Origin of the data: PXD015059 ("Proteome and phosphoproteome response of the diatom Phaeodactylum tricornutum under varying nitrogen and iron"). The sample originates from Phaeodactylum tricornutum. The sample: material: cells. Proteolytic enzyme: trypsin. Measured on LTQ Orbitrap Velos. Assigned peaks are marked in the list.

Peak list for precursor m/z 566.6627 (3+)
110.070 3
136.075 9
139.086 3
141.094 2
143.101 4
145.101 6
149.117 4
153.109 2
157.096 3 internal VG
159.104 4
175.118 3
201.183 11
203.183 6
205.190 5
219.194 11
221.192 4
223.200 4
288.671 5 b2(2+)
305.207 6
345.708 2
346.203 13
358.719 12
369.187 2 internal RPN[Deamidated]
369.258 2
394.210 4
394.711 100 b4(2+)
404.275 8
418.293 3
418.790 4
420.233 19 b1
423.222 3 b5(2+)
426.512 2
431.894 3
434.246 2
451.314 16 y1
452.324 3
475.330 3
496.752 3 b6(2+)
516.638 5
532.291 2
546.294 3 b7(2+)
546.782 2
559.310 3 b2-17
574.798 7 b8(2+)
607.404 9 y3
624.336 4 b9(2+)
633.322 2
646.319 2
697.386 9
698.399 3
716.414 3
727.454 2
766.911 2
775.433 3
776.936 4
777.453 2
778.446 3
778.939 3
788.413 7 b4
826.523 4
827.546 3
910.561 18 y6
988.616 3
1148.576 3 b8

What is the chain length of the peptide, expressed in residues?
The peptide is 10 residues long.

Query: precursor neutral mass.
Applying (m/z − 1.00728) × 3 yields 1696.966 Da.

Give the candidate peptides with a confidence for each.
[iTRAQ8plex]-DRPN[Deamidated]GFVGVK[iTRAQ8plex]
Confidence in the match: high, 99%

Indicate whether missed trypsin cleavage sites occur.
Zero.

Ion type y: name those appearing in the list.
y1, y3 and y6.

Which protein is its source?
Carbamoyl phosphate synthase arginine-specific large chain (PHATRDRAFT_24195, B7GEG8), residues 1253 to 1262.

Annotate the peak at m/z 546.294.
m/z 546.294 is b7(2+): the first 7 residues (DRPNGFV), charge 2+.